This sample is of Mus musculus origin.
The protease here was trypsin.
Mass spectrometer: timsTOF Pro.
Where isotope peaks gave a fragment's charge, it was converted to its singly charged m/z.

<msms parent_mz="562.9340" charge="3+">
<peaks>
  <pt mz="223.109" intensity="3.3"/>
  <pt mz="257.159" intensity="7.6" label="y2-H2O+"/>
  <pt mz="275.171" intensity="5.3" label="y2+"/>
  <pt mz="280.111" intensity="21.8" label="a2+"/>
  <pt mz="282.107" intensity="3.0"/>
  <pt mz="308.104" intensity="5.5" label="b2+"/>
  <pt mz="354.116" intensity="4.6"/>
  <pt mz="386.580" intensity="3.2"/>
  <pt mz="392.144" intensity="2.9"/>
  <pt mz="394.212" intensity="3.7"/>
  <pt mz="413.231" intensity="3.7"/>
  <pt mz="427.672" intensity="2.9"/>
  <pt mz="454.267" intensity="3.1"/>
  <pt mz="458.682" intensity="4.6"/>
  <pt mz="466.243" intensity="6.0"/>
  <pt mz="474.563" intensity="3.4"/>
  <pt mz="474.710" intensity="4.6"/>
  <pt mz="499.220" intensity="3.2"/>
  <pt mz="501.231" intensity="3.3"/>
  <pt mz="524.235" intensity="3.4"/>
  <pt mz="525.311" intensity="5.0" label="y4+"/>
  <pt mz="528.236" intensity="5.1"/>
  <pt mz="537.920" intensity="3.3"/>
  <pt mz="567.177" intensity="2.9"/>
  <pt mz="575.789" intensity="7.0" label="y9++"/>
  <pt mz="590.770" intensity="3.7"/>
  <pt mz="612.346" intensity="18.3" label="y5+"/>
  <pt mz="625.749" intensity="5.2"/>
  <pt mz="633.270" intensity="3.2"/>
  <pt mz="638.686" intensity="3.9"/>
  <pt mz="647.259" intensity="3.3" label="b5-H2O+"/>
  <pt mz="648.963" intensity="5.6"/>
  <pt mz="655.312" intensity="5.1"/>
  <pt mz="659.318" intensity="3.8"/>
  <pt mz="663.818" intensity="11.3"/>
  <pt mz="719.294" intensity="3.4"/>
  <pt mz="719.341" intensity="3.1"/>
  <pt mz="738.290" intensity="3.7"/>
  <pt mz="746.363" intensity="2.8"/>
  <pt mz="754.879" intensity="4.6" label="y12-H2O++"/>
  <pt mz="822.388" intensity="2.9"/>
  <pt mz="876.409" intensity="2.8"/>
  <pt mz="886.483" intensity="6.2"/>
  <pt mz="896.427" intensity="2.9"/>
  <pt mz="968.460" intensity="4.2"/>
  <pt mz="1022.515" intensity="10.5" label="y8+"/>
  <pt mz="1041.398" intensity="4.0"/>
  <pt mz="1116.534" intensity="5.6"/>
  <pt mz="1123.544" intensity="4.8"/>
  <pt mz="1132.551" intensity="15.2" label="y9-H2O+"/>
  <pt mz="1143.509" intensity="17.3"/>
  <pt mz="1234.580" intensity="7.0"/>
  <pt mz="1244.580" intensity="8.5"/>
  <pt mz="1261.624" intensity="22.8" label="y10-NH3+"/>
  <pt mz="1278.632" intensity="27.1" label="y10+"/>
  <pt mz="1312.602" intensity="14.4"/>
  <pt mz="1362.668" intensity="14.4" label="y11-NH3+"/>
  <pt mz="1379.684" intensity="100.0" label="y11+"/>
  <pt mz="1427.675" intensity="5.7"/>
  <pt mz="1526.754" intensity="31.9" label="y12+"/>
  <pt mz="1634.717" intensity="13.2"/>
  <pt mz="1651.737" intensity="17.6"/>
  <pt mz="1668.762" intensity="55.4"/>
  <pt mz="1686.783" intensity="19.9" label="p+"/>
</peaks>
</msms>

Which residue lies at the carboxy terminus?
Lysine [K].

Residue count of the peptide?
13 residues in total.

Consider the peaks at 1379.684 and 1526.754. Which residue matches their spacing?
Spacing 147.070 -> phenylalanine (F), residue mass 147.068.

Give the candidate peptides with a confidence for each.
C(cam)FTQQC(cam)HLSIHQK
Certainty: high
Other candidates: none close

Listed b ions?
b2.

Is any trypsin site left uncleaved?
No missed cleavages.